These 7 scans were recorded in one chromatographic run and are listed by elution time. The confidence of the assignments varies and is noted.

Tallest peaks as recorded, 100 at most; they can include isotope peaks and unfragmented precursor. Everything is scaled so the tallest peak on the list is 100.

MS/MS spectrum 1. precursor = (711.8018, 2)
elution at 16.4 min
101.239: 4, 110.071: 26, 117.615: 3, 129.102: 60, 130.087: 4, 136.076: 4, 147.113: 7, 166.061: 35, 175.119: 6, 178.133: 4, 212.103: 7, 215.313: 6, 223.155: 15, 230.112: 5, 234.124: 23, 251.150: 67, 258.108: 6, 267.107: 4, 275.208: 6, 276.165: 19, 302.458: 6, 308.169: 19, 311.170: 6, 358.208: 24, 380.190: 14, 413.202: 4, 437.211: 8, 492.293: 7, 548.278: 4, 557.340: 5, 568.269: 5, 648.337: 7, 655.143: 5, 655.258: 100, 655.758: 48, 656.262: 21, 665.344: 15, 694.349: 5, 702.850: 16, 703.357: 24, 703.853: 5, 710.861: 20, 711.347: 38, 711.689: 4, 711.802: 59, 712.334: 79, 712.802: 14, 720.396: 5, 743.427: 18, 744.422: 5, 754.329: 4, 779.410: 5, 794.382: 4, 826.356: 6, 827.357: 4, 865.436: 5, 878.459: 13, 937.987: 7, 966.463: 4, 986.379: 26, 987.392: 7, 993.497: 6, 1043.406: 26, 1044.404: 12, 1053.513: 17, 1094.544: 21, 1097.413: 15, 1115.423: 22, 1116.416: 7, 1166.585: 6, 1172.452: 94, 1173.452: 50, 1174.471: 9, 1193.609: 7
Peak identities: none
Shortlist: no peptide assigned

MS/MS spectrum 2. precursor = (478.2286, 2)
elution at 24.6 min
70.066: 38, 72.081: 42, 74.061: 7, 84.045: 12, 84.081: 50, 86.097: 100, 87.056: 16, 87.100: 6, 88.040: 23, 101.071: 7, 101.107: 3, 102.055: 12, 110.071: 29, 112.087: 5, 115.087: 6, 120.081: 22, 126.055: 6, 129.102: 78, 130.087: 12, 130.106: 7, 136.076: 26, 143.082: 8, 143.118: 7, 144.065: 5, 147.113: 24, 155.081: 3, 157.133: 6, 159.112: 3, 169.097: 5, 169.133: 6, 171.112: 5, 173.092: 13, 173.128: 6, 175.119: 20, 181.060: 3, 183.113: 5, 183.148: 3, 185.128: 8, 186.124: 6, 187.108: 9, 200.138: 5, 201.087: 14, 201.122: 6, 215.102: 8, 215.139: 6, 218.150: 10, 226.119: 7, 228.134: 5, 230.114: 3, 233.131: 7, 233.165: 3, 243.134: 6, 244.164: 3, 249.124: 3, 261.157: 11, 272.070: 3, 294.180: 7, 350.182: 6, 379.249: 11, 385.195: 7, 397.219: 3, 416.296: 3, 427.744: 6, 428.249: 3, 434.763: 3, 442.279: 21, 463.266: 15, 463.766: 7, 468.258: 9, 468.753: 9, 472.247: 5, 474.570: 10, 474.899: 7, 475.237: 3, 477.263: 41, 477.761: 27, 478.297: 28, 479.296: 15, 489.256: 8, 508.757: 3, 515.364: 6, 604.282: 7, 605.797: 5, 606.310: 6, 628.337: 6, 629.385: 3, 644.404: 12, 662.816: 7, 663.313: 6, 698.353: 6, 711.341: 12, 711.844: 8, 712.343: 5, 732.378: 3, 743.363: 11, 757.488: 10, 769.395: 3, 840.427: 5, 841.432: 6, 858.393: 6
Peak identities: none
Shortlist: unknown

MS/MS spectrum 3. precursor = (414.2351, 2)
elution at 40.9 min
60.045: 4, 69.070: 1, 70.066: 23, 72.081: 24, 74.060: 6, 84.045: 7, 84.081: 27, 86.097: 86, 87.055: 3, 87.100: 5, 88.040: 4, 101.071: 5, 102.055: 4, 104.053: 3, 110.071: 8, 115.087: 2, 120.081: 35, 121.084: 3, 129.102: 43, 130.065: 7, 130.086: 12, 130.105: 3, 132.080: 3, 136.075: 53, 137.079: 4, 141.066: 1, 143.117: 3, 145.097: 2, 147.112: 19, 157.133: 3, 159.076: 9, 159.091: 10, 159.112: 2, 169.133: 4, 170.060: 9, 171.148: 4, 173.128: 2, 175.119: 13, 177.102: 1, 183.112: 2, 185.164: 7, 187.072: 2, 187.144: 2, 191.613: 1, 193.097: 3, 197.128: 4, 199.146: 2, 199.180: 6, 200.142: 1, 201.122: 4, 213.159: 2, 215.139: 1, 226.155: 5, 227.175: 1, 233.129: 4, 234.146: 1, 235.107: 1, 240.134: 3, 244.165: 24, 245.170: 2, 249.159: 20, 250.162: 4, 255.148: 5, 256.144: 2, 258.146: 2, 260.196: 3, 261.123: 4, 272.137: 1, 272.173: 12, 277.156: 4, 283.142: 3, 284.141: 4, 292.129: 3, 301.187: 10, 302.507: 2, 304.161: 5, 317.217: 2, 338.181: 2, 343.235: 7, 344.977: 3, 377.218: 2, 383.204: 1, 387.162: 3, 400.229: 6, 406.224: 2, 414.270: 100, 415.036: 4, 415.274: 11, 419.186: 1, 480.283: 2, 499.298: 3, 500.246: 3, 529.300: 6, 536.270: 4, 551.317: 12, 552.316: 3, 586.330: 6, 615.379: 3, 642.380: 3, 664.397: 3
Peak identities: {"147.112": "y1+", "260.196": "y2+", "317.217": "y3+", "480.283": "y4+", "551.317": "y5+", "664.397": "y6+", "277.156": "b2+", "129.102": "y1-H2O+", "130.086": "y1-NH3+", "249.159": "a2+", "292.129": "int AYG", "84.081": "immonium K-NH3", "86.097": "immonium L/I", "136.075": "immonium Y", "87.100": "immonium L/I M+1", "130.105": "y1-H2O+ M+1", "137.079": "immonium Y M+1", "250.162": "a2+ M+1", "552.316": "y5+ M+1"}
Shortlist: {"YLAYGIK": 0.90}

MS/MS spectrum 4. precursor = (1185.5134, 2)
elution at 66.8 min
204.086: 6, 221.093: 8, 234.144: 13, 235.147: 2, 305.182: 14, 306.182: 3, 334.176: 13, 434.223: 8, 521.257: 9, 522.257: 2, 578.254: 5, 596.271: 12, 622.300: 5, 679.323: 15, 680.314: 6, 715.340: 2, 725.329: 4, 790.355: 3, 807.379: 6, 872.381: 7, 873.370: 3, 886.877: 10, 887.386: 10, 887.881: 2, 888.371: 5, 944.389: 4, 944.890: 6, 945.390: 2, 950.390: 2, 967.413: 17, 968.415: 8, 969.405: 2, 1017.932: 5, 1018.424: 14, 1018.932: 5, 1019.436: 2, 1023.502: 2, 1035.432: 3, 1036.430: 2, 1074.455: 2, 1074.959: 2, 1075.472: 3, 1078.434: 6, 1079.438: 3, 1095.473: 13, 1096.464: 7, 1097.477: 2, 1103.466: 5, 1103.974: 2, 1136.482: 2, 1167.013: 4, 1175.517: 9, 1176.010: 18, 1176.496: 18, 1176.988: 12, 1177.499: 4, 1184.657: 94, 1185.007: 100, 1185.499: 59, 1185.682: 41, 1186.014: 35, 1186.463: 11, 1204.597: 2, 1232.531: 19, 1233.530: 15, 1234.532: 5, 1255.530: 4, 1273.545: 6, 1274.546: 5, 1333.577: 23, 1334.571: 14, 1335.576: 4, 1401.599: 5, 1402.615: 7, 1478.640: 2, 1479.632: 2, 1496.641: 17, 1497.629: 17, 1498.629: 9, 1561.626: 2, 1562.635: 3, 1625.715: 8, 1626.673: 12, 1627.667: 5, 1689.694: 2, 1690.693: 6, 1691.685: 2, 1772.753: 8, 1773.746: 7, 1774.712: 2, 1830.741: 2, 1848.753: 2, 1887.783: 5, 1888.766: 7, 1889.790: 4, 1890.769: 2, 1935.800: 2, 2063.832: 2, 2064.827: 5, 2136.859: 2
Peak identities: none
Shortlist: unassigned
Seems to contain ions of: YGLFDFEYTHQC(cam)QGTSEASK (2+, m/z 1184.52): b2+ 221.093, y2+ 234.144, y3+ 305.182, b3+ 334.176, y4+ 434.223, y5+ 521.257, b5+ 596.271, y6+ 622.300, y7+ 679.323, y8+ 807.379, b7+ 872.381, y9+ 967.413, y10+ 1095.473, y11+ 1232.531, b10+ 1273.545, y12+ 1333.577, y13+ 1496.641, b13+ 1689.694, y15+ 1772.753, y16+ 1887.783, b17+ 2063.832

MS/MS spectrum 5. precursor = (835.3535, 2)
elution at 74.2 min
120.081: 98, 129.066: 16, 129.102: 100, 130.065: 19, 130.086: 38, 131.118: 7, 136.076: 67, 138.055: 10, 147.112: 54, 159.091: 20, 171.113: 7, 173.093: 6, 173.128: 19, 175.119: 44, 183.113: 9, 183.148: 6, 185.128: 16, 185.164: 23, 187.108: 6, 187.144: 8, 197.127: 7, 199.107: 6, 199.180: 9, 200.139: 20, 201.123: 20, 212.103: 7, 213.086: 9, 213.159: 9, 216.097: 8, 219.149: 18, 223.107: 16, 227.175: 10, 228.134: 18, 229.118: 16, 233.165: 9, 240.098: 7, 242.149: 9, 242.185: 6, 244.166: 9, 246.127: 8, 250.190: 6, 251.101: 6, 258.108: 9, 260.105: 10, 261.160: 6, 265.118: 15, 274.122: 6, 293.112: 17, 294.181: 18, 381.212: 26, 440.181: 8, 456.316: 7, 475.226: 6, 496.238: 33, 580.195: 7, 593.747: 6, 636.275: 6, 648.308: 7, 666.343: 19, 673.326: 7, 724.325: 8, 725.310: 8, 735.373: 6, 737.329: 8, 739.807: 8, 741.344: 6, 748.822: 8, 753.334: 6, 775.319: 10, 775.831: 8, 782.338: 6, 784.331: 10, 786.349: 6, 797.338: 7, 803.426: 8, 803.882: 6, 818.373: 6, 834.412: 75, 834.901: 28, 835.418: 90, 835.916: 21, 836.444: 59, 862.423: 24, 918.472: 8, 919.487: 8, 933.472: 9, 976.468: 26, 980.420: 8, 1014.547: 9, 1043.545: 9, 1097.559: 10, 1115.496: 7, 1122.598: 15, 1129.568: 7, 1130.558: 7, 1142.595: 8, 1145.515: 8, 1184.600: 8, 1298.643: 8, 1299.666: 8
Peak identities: none
Shortlist: not identified

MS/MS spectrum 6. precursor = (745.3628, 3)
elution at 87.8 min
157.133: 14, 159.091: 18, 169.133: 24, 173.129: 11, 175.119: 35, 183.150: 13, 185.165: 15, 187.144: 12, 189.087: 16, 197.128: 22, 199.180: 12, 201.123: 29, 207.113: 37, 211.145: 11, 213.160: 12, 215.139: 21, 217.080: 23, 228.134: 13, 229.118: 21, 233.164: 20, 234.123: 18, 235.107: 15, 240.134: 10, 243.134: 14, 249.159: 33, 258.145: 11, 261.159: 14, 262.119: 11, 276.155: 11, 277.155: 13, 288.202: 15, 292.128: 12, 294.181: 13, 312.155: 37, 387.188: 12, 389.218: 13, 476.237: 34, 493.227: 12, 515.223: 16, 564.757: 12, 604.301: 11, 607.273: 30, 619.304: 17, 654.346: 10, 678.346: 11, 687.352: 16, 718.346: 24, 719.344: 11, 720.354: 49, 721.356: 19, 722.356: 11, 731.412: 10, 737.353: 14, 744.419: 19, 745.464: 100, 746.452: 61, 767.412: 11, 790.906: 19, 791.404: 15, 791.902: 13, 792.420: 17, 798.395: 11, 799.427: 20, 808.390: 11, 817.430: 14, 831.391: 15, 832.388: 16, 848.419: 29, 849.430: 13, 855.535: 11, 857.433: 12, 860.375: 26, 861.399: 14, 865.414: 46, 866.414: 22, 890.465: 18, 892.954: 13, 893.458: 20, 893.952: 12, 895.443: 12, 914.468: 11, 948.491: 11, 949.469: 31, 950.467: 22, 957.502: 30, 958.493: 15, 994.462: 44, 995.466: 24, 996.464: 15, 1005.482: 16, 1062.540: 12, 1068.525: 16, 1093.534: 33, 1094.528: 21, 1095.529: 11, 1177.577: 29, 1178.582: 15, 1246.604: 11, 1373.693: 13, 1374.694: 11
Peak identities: none
Shortlist: not identified

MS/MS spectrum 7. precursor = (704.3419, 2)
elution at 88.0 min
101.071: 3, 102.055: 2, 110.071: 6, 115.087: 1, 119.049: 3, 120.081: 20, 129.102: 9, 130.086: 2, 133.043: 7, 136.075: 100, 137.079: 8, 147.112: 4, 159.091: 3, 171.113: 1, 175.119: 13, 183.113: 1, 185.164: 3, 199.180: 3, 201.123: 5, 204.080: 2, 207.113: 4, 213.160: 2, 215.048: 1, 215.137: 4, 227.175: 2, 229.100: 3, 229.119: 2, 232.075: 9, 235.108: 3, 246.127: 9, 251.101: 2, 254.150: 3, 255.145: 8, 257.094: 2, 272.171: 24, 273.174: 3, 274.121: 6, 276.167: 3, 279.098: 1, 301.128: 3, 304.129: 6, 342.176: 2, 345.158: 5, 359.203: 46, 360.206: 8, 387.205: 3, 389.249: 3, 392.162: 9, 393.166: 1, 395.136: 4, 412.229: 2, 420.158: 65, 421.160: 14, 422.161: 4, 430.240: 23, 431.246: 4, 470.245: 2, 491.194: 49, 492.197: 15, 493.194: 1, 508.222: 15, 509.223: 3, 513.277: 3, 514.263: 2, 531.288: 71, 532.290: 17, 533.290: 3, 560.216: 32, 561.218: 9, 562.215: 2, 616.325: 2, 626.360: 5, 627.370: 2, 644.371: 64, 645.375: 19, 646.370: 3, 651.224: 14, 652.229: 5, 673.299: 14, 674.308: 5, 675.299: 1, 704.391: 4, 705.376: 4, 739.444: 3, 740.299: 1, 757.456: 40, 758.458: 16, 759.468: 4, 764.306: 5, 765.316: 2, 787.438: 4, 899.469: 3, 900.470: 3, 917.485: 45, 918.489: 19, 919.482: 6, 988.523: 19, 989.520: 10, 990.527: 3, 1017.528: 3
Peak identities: none
Shortlist: unidentified

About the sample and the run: Source organism: Nasonia vitripennis. Proteins were digested with trypsin. Spectra were acquired on Q Exactive HF.